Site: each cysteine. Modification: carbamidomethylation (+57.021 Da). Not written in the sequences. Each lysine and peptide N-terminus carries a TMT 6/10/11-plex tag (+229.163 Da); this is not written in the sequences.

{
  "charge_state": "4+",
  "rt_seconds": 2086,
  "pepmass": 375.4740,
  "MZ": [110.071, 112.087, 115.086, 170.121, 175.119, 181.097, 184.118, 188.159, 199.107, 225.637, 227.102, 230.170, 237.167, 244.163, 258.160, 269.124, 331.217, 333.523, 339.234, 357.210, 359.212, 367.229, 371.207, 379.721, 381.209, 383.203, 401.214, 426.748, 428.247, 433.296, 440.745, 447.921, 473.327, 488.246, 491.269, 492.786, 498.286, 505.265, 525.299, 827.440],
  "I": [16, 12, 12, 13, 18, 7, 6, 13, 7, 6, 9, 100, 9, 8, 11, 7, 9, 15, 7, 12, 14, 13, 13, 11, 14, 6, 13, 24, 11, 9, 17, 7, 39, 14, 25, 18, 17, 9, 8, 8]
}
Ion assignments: 473.327 is y2, 237.167 is y2^2, 492.786 is y6^2, 359.212 is b1, 258.160 is b2^2, 371.207 is b4^2, 498.286 is b2-17, 440.745 is b5-17^2, 505.265 is b6-17^2, 331.217 is a1, 383.203 is internal RPE, 112.087 is imm. R-17, 230.170 is whole tag
Likeliest peptide: ERPEREPK [confident, 98%]
Calculated mass: 1497.8669 Da
Intensity explained: 47%
Bond coverage: 4 of 7
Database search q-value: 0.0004
Neutral mass: 1497.867 Da
Stretches of unproven order: P3-E4, R5-E6, P7-K8

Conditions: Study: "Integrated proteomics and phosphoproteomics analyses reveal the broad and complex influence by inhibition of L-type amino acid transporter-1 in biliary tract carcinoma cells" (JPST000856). This sample is of Homo sapiens origin. Recorded for this sample: strain: KKU-213; material: biliary tract cancer cells; extract: whole proteome. Digestion was done with trypsin. Tandem mass spectra were obtained on Q Exactive.